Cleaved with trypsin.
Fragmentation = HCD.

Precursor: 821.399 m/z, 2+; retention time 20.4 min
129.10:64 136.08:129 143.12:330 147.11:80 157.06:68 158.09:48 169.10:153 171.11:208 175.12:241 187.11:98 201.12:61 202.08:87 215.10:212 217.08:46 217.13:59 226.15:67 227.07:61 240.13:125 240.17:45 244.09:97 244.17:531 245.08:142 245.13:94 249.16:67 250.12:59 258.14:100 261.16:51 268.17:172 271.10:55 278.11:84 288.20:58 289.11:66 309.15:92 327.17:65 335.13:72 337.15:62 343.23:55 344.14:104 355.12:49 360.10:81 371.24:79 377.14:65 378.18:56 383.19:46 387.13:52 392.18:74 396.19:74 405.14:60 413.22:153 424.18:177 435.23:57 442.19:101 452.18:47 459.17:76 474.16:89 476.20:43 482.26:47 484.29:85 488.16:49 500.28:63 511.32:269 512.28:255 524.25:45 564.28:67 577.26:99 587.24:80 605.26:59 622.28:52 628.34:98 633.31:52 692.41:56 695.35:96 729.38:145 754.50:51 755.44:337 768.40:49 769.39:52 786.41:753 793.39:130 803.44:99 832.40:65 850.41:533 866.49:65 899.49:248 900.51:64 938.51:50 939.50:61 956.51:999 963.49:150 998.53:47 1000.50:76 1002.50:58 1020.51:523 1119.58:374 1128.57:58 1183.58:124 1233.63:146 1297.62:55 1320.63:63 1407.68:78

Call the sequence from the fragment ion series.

The precursor, m/z 821.399 with charge state 2+, has neutral mass 1640.783 Da.

From a start of water plus a proton (19.018), the y ions read from the C-terminal end:
y1 175.12: +156.10 = R
y2 288.20: +113.08 = L/I
y3 435.23: +147.03 = M(+15.99)
y4 564.28: +129.05 = E
y6 793.39: +229.11 = maybe Q + T; order not shown
y7 850.41: +57.02 = G
y8 963.49: +113.08 = L/I
y9 1020.51: +57.02 = G
y10 1183.58: +163.07 = Y
y11 1297.62: +114.04 = N
What is left from the last y ion to MH+: 344.17 = a gap, left open

b series, N-terminal end first, starting from the mass of a proton (1.007):
b2 171.11: +170.10 = maybe A + V, or G + L/I; order not shown
b3 258.14: +87.03 = S
b ion 622.28: +364.14 = a gap, left open

b 258.14 plus y 1297.62 differs from the neutral mass plus two protons by 87.04 = S

From these steps alone: {170.10}SSNYGLG{229.11}EM[+15.9949]LR. Leu and Ile weigh the same, so both are written L.

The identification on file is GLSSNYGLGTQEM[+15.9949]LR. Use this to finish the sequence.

170.10 Da is GL, whose residues add up to 170.106.
229.11 Da is TQ, whose residues add up to 229.106.
Calculated mass 1640.783 Da; observed 1640.783 Da.

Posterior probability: 0.99
Assignments:
- y9-CH4SO, 956.51
- y7-CH4SO, 786.41
- y7, 850.41
- y9, 1020.51
- y10-CH4SO, 1119.58
- a2, 143.12
- y8-CH4SO, 899.49
- y1, 175.12
- b2, 171.11
- y8, 963.49
- y11-CH4SO, 1233.63
- y6-CH4SO, 729.38
- y6, 793.39
- imm. Y, 136.08
- b3-H2O, 240.13
- y10, 1183.58
- b5-NH3, 442.19
- b3, 258.14
- y5-CH4SO, 628.34
- y3-CH4SO, 371.24
- y13-CH4SO, 1407.68
- internal-NYG, 335.13
- y4, 564.28
- internal-SSN, 289.11
- b4-H2O, 327.17
- y4-CH4SO, 500.28
- b6-NH3, 605.26
- y9-H2O, 1002.50
- y2, 288.20
- y3, 435.23
- internal-SSN-H2O, 271.10
- y11, 1297.62
- b6, 622.28
- y1-NH3, 158.09
- internal-SSNY, 452.18